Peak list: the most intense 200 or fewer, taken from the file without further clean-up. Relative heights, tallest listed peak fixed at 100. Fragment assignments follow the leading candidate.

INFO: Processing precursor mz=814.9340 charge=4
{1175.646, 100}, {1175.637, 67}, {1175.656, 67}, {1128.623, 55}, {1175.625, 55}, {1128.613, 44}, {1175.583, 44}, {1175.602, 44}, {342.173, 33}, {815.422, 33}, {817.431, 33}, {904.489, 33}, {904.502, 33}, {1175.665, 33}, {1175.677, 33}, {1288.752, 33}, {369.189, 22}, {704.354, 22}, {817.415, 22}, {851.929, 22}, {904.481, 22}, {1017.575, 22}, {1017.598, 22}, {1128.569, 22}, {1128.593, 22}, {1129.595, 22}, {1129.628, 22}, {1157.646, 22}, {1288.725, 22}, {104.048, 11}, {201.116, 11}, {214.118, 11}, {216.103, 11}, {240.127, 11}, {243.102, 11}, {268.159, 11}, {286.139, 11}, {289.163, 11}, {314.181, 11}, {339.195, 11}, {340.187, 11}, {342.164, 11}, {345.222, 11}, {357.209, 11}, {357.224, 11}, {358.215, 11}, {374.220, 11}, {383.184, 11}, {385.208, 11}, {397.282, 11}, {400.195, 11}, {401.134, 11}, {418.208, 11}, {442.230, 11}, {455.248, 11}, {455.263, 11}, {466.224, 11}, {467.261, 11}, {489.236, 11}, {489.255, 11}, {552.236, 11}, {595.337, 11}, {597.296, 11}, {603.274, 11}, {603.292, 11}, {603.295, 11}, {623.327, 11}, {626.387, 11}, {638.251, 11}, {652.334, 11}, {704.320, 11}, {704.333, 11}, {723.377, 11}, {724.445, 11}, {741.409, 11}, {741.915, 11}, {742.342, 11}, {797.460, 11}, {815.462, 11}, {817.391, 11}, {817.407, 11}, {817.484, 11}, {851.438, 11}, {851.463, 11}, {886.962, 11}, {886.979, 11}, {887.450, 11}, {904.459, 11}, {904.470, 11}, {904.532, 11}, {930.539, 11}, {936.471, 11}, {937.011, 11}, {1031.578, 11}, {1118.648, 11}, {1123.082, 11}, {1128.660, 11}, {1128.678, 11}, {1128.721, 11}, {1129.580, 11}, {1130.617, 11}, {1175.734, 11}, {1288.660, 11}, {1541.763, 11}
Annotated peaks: y3 289.163, b3-NH3 340.187, b3 357.209, y4-H2O 400.195, y4 418.208, y5 489.236, y6 603.292, b6 626.387, y7 704.333, b7 741.409, y8 817.415, y17++ 851.438, y18++ 886.962, y19++ 936.471, y23++ 1123.082, y11 1128.593, b32++ 1541.763
Call: EKVVGIDLGTTNSAVAAMEGGKPTIITNAEGGR
Probability: 90%
Mods: none; Calculated mass: 3255.6769 Da; Matched intensity: 11%; Cleavages seen: 15 of 32; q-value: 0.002; Measured neutral mass: 3255.707 Da; Cleavage: one end was not made by the enzyme; Residues whose order the peaks leave open: E1-V3, V4-I6, L8-T10, T11-A14, A17-K22, P23-I25

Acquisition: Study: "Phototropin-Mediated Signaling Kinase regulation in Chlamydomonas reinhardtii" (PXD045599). The sample analysed here came from Chlamydomonas reinhardtii. Phosphoproteomics of Chlamydomonas reinhardtii wild type and phototropin mutant cells to find kinases in the phototropin signaling pathway. Cells were dark acclimated and then exposed to blue light. Enzyme: trypsin. Mass spectrometer: TripleTOF 5600.